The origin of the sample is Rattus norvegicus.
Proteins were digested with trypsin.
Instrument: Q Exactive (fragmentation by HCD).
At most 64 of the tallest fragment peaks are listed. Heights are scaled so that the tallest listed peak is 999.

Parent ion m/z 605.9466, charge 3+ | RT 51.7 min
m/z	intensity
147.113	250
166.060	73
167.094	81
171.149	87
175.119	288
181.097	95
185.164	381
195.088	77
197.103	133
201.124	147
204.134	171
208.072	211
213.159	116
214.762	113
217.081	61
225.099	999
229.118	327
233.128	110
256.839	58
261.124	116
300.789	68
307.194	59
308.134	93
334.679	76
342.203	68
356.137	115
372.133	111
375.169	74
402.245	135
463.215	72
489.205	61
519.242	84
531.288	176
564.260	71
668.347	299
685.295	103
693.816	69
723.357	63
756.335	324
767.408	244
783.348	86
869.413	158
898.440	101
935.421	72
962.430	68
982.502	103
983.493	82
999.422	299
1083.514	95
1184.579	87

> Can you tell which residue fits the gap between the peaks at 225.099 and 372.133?
The match is methionine (M) with oxidation: gap 147.034, residue mass 147.035.

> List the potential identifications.
SHM[Oxidation]PYTNAMVHEVQR
Posterior probability: 0.90
Also possible: SHMPYTNAM[Oxidation]VHEVQR 0.05
The site of the modification is ambiguous.

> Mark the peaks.
175.119,y1
402.245,y3
531.288,y4
668.347,y5
334.679,y5^2
767.408,y6
1184.579,y10
225.099,b2
372.133,b3
308.134,b3-CH4SO
197.103,a2

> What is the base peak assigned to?
You are looking at b2 at m/z 225.099, which corresponds to the first 2 residues (SH), charge 1+.